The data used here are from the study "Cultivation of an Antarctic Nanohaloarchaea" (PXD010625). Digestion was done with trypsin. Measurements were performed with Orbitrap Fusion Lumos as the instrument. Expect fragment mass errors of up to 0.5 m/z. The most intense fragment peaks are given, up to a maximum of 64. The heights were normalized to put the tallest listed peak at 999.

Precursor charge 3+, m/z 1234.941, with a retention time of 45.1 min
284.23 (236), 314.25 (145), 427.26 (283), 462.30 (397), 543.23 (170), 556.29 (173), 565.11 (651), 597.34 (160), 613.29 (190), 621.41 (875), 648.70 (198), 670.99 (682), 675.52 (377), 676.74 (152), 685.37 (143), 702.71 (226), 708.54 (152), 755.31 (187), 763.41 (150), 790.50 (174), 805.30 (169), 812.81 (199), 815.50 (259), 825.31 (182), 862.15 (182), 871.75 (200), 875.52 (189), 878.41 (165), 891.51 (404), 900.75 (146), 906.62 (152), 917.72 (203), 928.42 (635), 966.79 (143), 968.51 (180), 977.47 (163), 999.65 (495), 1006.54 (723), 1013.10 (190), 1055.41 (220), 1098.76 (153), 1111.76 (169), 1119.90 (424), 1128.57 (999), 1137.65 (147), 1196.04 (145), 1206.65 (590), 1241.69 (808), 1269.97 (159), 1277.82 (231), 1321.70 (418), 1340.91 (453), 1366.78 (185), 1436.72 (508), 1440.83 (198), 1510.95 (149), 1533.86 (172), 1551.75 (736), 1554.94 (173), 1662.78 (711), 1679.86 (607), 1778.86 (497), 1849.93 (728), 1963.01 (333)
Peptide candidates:
#1 GAENSKDLLAELVVDSVLAVQDDDSIDTDNVSVEK	0.99
Stretches of unproven order: G1-L8, V14-D15, S16-V17, S25-I26, N30-V31, S32-K35
Peaks accounted for:
1128.57,b11
621.41,b12++
1241.69,b12
1551.75,y14
1849.93,y17
1006.54,y9
1662.78,y15-NH3
670.99,b13++
565.11,b11++
928.42,b9
1679.86,y15
1206.65,y11
1436.72,y13
1778.86,y16
999.65,b10
1340.91,b13 or b26-NH3++
1321.70,y12
891.51,y8
462.30,y4
675.52,y6
1963.01,y18
815.50,b8
862.15,b17-H2O++
790.50,y7
1554.94,b15
685.37,b7-NH3